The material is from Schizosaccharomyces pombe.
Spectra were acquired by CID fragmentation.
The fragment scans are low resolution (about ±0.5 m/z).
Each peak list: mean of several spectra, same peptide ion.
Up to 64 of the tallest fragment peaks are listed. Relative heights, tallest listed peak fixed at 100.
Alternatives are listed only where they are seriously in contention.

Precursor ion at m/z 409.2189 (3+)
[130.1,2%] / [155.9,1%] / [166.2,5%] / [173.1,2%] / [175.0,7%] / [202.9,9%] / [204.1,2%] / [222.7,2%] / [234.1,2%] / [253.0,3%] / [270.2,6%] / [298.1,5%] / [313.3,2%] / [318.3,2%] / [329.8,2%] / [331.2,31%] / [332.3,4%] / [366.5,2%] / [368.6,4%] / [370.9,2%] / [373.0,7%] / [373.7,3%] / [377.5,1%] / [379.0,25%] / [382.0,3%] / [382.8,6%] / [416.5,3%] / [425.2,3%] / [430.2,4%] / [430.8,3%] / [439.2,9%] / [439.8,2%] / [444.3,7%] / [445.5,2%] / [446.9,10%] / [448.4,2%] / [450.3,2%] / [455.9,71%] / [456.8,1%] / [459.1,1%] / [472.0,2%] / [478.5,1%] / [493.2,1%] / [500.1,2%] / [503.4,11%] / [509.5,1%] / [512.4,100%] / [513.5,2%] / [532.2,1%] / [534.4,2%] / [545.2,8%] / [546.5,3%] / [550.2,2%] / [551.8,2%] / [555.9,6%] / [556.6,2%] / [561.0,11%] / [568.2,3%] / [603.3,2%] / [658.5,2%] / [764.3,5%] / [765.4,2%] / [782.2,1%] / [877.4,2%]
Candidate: DSIDHITIPSK
ID confidence: high, 99%
Competing matches: n/a
Elemental formula: C53H88N14O19 | Calculated mass: 1224.6350 Da | Matched intensity: 68% | Protein match: Isoleucine--tRNA ligase, cytoplasmic (irs1, O13651) | Protein positions: 498-508 | Taxon: Schizosaccharomyces pombe | Residues the ladder does not order: D4-H5, P9-K11
What each peak is: 166.2 (y3 2+); 175.0 (a2); 202.9 (b2); 298.1 (b3-H2O); 331.2 (y3); 439.2 (b8-H2O 2+); 444.3 (y4); 446.9 (y8-H2O 2+); 448.4 (b8 2+); 455.9 (y8 2+); 503.4 (y9-H2O 2+); 512.4 (y9 2+); 545.2 (y5); 550.2 (b5-H2O); 555.9 (y10 2+); 568.2 (b5); 658.5 (y6); 764.3 (b7-H2O); 765.4 (b7-H2O isotope); 877.4 (b8-H2O)